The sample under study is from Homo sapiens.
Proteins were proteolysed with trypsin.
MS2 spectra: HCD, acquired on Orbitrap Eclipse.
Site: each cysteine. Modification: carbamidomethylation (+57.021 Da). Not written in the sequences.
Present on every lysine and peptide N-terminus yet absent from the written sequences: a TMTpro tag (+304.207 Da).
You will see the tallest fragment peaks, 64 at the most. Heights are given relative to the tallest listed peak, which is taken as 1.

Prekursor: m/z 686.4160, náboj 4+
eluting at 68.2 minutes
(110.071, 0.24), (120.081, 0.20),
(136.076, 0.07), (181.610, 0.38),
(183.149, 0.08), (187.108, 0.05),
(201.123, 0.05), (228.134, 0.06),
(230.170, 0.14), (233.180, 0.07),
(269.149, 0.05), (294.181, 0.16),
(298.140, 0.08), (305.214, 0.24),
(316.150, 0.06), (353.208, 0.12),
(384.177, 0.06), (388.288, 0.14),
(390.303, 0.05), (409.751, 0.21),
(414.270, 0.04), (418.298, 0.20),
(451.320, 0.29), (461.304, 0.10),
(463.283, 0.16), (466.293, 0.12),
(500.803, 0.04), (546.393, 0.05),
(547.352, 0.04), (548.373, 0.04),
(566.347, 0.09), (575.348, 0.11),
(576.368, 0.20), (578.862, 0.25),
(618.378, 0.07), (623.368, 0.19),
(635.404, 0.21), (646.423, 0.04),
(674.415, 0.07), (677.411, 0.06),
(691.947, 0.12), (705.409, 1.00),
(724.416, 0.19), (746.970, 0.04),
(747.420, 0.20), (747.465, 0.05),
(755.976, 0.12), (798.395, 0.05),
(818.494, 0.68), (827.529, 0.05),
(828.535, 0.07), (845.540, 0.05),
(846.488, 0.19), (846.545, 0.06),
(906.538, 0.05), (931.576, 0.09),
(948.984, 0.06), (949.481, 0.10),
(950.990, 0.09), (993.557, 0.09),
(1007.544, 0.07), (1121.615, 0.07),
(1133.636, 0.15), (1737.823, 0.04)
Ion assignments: 201.123 is int. LS, 228.134 is int. VQ, 298.140 is int. LSD-18, 305.214 is cleaved tag, 316.150 is int. LSD, 451.320 is y1, 463.283 is b2, 546.393 is int. IK, 548.373 is a3, 566.347 is y2, 576.368 is b3, 578.862 is y5^2+, 623.368 is y3, 635.404 is y6^2+, 677.411 is a4, 691.947 is y7^2+, 705.409 is b4, 724.416 is y4, 746.970 is y8-18^2+, 747.465 is y8-17^2+, 755.976 is y8^2+, 818.494 is b5, 906.538 is y11^2+, 931.576 is b6, 1133.636 is b8
Top hit: GTIEILSDVQLIKTGDK (99%)
PTMs: only the fixed ones
Formula: C104[13C]21H215N23[15N]6O37
Calculated mass: 2741.6360 Da
Precursor error: -0.4 ppm
Bonds covered: 14 of 16
Residues whose order the peaks leave open: G1-T2, S7-D8